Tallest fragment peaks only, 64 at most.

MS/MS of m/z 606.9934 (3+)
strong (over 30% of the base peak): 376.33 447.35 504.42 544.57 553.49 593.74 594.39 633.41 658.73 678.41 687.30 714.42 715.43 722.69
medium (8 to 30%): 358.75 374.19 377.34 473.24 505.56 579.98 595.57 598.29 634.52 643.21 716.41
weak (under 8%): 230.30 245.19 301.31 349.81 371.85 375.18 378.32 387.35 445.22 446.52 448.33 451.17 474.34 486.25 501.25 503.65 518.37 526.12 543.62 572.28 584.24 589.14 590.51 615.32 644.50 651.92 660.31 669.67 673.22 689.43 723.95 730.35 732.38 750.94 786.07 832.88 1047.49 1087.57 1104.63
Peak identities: y(1) = 376.33, y(2) = 447.35, y(3) = 504.42, y(4) = 633.41, y(5) = 732.38, y(8)(2+) = 553.49, b(3) = 501.25, b(4) = 572.28, b(6) = 714.42, b(9) = 1087.57, b(9)(2+) = 544.57, b(10)(2+) = 593.74, b(11)(2+) = 658.73, b(12)(2+) = 687.30, b(13)(2+) = 722.69, y(9)-18(2+) = 579.98, a(3) = 473.24, y(1) 13C = 377.34, y(2) 13C = 448.33, y(3) 13C = 505.56, y(4) 13C = 634.52, b(6) 13C = 715.43
Peptide call: (+229.16)-EAAAAAPM(+15.99)EVEGAK(+229.16) [99%]
Modifications: a TMT 6/10/11-plex tag on the N-terminus, oxidation on M8 and a TMT 6/10/11-plex tag on K14 | Calculated monoisotopic mass: 1817.9599 Da | Precursor mass error: -0.8 ppm | Intensity explained: 72% | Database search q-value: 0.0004 | Species: Paratrimastix pyriformis | Precursor neutral mass: 1817.958 Da | Order not fixed by the main ion series: E1-A3, P7-E9

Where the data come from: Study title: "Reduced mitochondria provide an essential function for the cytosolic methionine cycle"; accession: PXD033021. organism=Paratrimastix pyriformis. Proteolysis: trypsin. For these measurements the instrument was Orbitrap Fusion and fragmentation was done by CID. Fragment tolerance: 0.5 m/z.